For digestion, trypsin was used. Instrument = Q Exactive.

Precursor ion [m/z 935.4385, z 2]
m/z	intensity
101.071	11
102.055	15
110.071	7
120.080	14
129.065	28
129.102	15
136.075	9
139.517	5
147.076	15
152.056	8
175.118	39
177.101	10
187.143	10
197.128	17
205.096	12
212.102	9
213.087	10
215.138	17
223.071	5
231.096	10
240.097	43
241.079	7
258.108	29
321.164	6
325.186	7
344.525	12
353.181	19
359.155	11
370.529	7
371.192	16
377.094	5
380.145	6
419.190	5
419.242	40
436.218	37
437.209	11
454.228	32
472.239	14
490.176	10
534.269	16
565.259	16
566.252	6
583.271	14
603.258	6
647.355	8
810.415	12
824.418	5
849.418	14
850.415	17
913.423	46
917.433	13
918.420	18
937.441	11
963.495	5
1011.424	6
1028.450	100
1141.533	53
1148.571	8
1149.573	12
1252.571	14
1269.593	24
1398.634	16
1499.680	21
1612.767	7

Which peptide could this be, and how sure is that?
{"EQLTEQLN(deam)CYLDLMR": 0.99}

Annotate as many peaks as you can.
101.071 [imm(Q)] | 102.055 [a1] | 136.075 [imm(Y)] | 175.118 [y1] | 187.143 [int LT-CO] | 197.128 [int LT-H2O] | 213.087 [int TE-H2O] | 215.138 [int LT] | 231.096 [int TE] | 240.097 [b2-H2O] | 241.079 [b2-NH3] | 258.108 [b2] | 353.181 [b3-H2O] | 359.155 [int TEQ] | 371.192 [b3] | 419.242 [y3] | 454.228 [b4-H2O] | 472.239 [b4] | 534.269 [y4] | 583.271 [b5-H2O] | 647.355 [y5] | 810.415 [y6] | 824.418 [b7-H2O] | 913.423 [y7] | 1011.424 [y8-NH3] | 1028.450 [y8] | 1141.533 [y9] | 1252.571 [y10-NH3] | 1269.593 [y10] | 1398.634 [y11] | 1499.680 [y12] | 1612.767 [y13]

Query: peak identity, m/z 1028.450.
The signal at m/z 1028.450 is annotated y8: the last 8 residues (NCYLDLMR), charge 1+.

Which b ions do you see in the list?
b2, b3 and b4.

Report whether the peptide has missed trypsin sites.
No site was missed.

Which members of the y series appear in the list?
y1, y3, y4, y5, y6, y7, y8, y9, y10, y11, y12 and y13.